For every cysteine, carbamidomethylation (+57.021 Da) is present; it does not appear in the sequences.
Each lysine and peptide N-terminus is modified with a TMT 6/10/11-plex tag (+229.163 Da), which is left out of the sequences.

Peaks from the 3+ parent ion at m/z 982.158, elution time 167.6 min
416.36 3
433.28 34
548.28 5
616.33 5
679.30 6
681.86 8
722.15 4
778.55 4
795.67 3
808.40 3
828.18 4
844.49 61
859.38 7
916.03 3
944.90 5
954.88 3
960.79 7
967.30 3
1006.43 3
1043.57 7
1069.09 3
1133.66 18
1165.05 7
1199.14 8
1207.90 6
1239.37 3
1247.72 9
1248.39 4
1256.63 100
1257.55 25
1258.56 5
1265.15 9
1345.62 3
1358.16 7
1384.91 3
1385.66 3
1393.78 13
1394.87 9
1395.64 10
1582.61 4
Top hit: WAENEFSLRPIDSNTFEMN(deam)GK (99%)
Formula: C125[13C]8H200N30[15N]2O41S; Theoretical neutral mass: 2943.4479 Da; Bonds covered: 11 of 20; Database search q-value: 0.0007; From protein: Transcription factor ETV6 (ETV6, P41212); Position in protein: 72-92; Order taken from the database: A2-E3, N4-E5, S7-R9, P10-D12, S13-N14, T15-F16, G20-K21
Assigned peaks: 433.28 [y2], 548.28 [y3], 616.33 [b3], 679.30 [y4], 681.86 [b9++], 808.40 [y5], 844.49 [b12++], 859.38 [b5], 944.90 [b14++], 1006.43 [b6], 1043.57 [y16++], 1069.09 [b16++], 1133.66 [b17++], 1165.05 [y18++], 1199.14 [b18++], 1247.72 [b19-H2O++], 1256.63 [b19++], 1257.55 [y9], 1258.56 [y9 isotope], 1265.15 [y20++], 1345.62 [b9-NH3], 1582.61 [y12]

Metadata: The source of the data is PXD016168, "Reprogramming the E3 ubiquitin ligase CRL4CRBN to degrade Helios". The sample is from Homo sapiens. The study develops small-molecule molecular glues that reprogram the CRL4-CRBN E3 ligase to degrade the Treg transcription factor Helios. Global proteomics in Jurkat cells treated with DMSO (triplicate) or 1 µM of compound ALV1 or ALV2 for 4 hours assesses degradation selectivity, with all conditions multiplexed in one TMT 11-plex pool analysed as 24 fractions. The sample: run type: fraction series; strain: Jurkat; material: cells; health: T-cell acute lymphoblastic leukemia cell line; time: 4 hours; tmt channels: vehicle (DMSO) x3, ALV1 1 µM, ALV2 1 µM; fraction: 1. The peptides result from digestion with trypsin. The instrument in this experiment was Orbitrap Fusion Lumos; ions were fragmented by CID. Fragment masses are of low resolution, good to about 0.5 m/z.